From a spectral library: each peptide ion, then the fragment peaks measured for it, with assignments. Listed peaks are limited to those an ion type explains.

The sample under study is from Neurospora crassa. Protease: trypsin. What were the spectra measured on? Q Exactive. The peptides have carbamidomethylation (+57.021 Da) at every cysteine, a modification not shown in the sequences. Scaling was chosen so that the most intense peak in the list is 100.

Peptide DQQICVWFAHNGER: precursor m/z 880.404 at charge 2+
-----
* 101.0720 / 50% = Q immonium
* 110.0720 / 14% = H immonium
* 159.0920 / 13% = W immonium
* 175.1200 / 22% = y1
* 214.1550 / 16% = internal QI-CO
* 226.0820 / 15% = b2-H2O
* 227.0670 / 19% = b2-NH3
* 242.1500 / 9% = internal QI
* 244.0930 / 100% = b2
* 355.1250 / 28% = b3-NH3
* 361.1840 / 11% = y3
* 372.1520 / 84% = b3
* 433.2220 / 10% = internal VWF
* 475.2260 / 26% = y4
* 485.2360 / 24% = b4
* 612.2870 / 35% = y5
* 683.3240 / 45% = y6
* 830.3910 / 54% = y7
* 1016.4720 / 75% = y8
* 1115.5370 / 26% = y9
* 1275.5699 / 53% = y10
* 1388.6500 / 16% = y11
-----
ID confidence: 99%

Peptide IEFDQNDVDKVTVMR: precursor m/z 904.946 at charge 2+
-----
* 101.0720 / 19% = Q immonium
* 120.0810 / 81% = F immonium
* 158.0930 / 8% = y1-NH3
* 175.1190 / 70% = y1
* 215.1390 / 90% = a2
* 235.1070 / 13% = internal FD-CO
* 243.1340 / 100% = b2
* 244.0930 / 19% = internal DQ
* 263.1030 / 14% = internal FD
* 306.1600 / 28% = y2
* 391.1610 / 16% = internal FDQ
* 405.2290 / 20% = y3
* 506.2770 / 73% = y4
* 605.3460 / 54% = y5
* 643.8300 / 20% = y11-H2O++
* 644.3260 / 47% = y11-NH3++
* 733.4410 / 77% = y6
* 783.8850 / 34% = y13++
* 848.4710 / 57% = y7
* 947.5380 / 47% = y8
* 1062.5590 / 31% = y9
* 1176.6050 / 47% = y10
* 1304.6550 / 13% = y11
* 1419.6810 / 14% = y12
-----
ID confidence: 99%

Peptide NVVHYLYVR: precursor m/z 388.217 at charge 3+
-----
* 110.0720 / 79% = H immonium
* 112.0880 / 6% = R-NH3 immonium
* 136.0760 / 100% = Y immonium
* 158.0930 / 9% = y1-NH3
* 175.1200 / 49% = y1
* 186.1240 / 31% = a2
* 209.1410 / 10% = internal VH-CO
* 237.1350 / 19% = internal VH
* 257.1620 / 9% = y2-NH3
* 273.1360 / 8% = internal HY-CO
* 274.1880 / 25% = y2
* 301.1310 / 12% = internal HY
* 414.2170 / 6% = internal HYL
* 420.2250 / 6% = y3-NH3
* 425.7340 / 14% = y6++
* 437.2520 / 33% = y3
* 550.3370 / 21% = y4
* 713.4000 / 39% = y5
-----
ID confidence: 99%